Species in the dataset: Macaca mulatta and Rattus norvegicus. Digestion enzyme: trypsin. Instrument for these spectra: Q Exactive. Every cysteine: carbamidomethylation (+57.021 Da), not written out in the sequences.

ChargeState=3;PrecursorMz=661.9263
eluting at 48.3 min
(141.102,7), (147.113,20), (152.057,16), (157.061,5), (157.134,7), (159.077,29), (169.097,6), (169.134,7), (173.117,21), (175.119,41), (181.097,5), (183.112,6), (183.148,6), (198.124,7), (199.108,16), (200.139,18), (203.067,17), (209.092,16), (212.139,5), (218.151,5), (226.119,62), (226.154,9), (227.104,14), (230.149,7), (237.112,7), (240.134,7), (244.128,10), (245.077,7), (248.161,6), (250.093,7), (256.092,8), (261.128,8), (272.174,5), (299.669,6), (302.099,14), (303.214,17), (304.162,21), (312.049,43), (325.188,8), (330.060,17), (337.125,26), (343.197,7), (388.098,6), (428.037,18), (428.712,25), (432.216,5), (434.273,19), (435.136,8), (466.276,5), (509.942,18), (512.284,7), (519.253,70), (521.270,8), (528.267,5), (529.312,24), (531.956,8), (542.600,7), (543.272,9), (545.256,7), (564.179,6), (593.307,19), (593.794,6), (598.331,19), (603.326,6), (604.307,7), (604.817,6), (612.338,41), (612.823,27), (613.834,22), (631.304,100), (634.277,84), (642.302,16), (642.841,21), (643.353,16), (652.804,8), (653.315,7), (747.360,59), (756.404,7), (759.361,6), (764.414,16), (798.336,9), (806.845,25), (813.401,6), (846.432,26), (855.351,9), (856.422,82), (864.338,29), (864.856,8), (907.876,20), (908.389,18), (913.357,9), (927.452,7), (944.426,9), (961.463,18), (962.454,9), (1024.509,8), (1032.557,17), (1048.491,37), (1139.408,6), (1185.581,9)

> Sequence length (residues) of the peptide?
The peptide has 17 residues.

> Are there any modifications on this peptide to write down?
Yes, the peptide is modified: phosphorylation on S5.

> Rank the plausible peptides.
1. ASDDS(+79.97)NEHSDVIDSQER (prob. 95%)

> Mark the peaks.
175.119: y1 +R, 304.162: y2 +E, 432.216: y3 +Q, 519.253: y4 +S, 634.277: y5 +D, 747.360: y6 +I, 846.432: y7 +V, 961.463: y8 +D, 1048.491: y9 +S, 798.336: y13++, 913.357: y15++ +DD, 159.077: b2 +AS, 944.426: y8-NH3, 806.845: y14-H3PO4++, 907.876: y16-H3PO4++, 256.092: b3-H2O, 1139.408: b11-H3PO4

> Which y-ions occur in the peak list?
y1, y2, y3, y4, y5, y6, y7, y8, y9, y13 and y15.